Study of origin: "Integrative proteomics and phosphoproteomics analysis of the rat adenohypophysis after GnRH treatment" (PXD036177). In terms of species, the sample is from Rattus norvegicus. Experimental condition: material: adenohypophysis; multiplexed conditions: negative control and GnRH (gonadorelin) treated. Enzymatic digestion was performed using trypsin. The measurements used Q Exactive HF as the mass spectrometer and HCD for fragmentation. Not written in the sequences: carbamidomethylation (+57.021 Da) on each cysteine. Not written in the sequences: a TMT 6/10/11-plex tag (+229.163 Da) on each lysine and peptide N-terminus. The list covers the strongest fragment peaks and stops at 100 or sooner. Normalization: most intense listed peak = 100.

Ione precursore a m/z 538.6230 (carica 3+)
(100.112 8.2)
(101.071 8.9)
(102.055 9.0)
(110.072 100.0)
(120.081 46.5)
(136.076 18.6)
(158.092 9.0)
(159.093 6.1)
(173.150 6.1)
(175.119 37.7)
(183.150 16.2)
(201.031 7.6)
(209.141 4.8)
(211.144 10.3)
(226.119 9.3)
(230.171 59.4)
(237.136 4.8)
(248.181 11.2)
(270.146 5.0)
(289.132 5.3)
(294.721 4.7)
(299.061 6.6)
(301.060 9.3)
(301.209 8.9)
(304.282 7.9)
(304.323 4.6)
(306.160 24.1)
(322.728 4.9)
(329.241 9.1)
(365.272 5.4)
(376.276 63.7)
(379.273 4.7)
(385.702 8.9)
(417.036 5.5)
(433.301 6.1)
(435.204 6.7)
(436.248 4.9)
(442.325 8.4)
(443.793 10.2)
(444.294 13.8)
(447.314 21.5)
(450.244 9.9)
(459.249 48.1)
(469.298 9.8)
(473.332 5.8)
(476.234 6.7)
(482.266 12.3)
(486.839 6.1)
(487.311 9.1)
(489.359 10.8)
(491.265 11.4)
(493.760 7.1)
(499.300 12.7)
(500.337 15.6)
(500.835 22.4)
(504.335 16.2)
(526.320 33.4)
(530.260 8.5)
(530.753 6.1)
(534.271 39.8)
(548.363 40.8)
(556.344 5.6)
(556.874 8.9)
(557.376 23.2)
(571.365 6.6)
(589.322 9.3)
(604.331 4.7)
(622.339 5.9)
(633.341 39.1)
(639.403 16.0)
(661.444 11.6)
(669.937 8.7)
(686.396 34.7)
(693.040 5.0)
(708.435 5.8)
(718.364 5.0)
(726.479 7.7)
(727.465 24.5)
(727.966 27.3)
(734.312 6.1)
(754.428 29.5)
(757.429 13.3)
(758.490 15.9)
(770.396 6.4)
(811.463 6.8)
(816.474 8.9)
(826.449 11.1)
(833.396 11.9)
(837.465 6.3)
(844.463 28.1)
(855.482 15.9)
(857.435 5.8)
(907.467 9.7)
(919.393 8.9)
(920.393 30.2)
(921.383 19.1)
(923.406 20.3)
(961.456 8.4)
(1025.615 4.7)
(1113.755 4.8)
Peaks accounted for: y1 at 175.119; y2 at 306.160; y3 at 435.204; y4 at 534.271; y5 at 633.341; y6 at 770.396; y6(2+) at 385.702; y7 at 857.435; b1 at 329.241; b2 at 442.325; b3 at 571.365; b4 at 686.396; b5 at 757.429; b6 at 844.463; b7(2+) at 491.265; y1-17 at 158.092; y2-17 at 289.132; b6-18 at 826.449; b7-18(2+) at 482.266; imm(E) at 102.055; imm(H) at 110.072; cleaved tag at 230.171
Peptide candidates:
#1 VLEDASHVVEMR (confidence 99%)
Theoretical neutral mass: 1612.8446 Da | Precursor mass error: +1.6 ppm | Intensity explained: 33% | Protein's organism: Rattus norvegicus | Observed mass: 1612.847 Da
Likely interfering peptide: APAGIDTPLTAK/3 at m/z 538.33, with y1 at 376.276; y2 at 447.314; b3 at 469.298; b4 at 526.320; y3 at 548.363; b5 at 639.403; y4 at 661.444; b6 at 754.428; b7 at 855.482